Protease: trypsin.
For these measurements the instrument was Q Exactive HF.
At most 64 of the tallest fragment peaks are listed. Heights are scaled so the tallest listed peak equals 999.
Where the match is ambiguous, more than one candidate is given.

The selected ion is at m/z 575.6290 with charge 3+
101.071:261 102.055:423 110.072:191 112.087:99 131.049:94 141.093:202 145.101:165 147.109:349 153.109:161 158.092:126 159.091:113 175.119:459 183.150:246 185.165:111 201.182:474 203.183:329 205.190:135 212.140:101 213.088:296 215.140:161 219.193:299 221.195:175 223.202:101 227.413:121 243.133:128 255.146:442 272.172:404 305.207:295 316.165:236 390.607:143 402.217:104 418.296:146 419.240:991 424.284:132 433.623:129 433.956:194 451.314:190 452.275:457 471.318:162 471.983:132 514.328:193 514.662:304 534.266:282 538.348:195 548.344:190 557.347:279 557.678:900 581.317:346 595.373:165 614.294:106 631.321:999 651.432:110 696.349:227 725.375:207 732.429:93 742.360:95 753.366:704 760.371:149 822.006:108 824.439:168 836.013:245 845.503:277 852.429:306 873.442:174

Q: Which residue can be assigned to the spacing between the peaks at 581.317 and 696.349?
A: Gap: 115.032 | Match: aspartate (D) | Residue mass: 115.027

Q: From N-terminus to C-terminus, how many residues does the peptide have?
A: Number of residues: 12.

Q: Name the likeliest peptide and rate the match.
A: (+304.21)-FEDGVLEPDFPR
Assignment confidence: almost certain

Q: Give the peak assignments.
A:
y5	631.321
y3	419.240
b4	753.366
y1	175.119
b1	452.275
y2-NH3	255.146
immonium E	102.055
y2	272.172
b2	581.317
b5	852.429
internal PD	213.088
y4	534.266
y5²⁺	316.165
b3	696.349
a4	725.375
y7	873.442
a5	824.439
internal LE-CO	215.140
y6	760.371
a1	424.284
internal LE	243.133
y1-NH3	158.092
y5-NH3	614.294
y3-NH3	402.217
immonium R-NH3	112.087
y6-H2O	742.360

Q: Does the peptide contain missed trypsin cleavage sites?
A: None.

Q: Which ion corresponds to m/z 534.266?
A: Identity of m/z 534.266: y4 - the last 4 residues (DFPR), charge 1+.

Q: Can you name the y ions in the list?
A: y1, y2, y3, y4, y5, y6 and y7.